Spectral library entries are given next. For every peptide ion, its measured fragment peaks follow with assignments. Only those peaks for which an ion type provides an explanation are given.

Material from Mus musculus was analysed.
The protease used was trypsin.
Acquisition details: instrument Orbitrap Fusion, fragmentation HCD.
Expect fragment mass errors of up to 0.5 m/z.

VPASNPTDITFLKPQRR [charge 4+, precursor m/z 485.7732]
169.12 14 a2
175.16 19 y1
197.21 9 b2
342.57 8 y5^2+
399.49 21 y6^2+
469.29 26 b5
473.03 43 y7^2+
491.52 13 y12^3+
523.33 53 y8^2+
556.38 11 y4
579.85 33 y9^2+
628.66 13 y10-18^2+ or b12^2+
637.63 100 y10^2+
687.75 11 y11^2+
727.61 17 y12-18^2+
736.66 23 y12^2+
782.36 15 b8
837.23 9 y14^2+
872.67 8 y15^2+
Estimated probability: 99%

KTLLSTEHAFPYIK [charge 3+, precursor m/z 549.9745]
129.14 100 y1-18
136.12 36 Imm-Y
147.11 41 y1
260.13 19 y2
343.33 14 b3
438.42 25 y7^2+
455.96 22 b8^2+
491.29 25 b9^2+
520.32 38 y4
596.55 42 y10^2+
653.55 39 y11^2+
667.36 28 y5
710.15 41 y12^2+
738.44 37 y6
760.65 54 y13^2+
875.47 11 y7
1192.63 11 y10
Estimated probability: 99%

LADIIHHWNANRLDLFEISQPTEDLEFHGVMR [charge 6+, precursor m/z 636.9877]
120.22 13 Imm-F
157.13 20 a2 or y1-18
185.09 13 b2
300.23 23 b3 or y5^2+
373.88 13 y6^2+
462.27 34 y4
494.93 13 y8^2+
552.38 11 y9^2+
599.33 27 y5
617.00 21 y10^2+
667.54 24 y11^2+
687.07 44 b17^3+
716.05 62 y12^2+
746.40 28 y6
747.43 12 y6 isotope
835.64 34 b14^2+
875.41 25 y7
892.23 38 b15^2+
965.78 39 b16^2+
988.52 11 y8
1030.30 100 b17^2+
1103.55 12 y9
Estimated probability: 99%